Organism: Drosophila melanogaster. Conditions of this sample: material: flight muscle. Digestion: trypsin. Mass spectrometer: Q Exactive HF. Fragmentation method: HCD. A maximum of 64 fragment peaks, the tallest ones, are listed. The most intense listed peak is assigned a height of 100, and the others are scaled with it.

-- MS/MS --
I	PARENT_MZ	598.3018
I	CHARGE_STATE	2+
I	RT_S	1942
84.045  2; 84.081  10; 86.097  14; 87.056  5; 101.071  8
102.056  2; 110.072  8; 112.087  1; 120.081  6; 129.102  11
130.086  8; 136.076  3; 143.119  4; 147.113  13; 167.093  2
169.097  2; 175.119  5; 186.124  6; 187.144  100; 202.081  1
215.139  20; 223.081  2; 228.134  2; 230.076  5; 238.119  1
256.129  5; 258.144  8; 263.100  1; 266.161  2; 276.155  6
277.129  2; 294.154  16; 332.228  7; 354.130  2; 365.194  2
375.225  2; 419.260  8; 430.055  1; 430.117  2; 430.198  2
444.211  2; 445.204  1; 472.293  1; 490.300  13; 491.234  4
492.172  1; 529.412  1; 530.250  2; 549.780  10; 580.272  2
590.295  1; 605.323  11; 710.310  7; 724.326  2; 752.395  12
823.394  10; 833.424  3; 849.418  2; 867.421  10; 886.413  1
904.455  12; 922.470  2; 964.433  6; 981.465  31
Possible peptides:
  TLNDFDASK[+57.0215]K: strong
Modifications: carbamidomethylation on K9; Chemical formula: C51H82N14O19; Precursor mass error: +0.8 ppm; Bond coverage: 8 of 9; Precursor neutral mass: 1194.589 Da; Residues the ladder does not order: T1-L2
Peak labels: 187.14 a(2), 981.47 y(8), 215.14 b(2), 86.10 imm L/I, 147.11 y(1), 490.30 y(4), 752.40 y(6), 605.32 y(5), 129.10 y(1)-H2O, 867.42 y(7), 84.08 imm K-NH3, 130.09 y(1)-NH3, 419.26 y(3), 332.23 y(2), 964.43 y(8)-NH3, 120.08 imm F, 230.08 int(ND), 87.06 imm N, 491.23 y(8)^2+, 444.21 b(4), 228.13 int(LN), 849.42 y(7)-H2O, 492.17 int(NDFD), 472.29 y(4)-H2O, 202.08 int(ND-CO), 263.10 int(DF)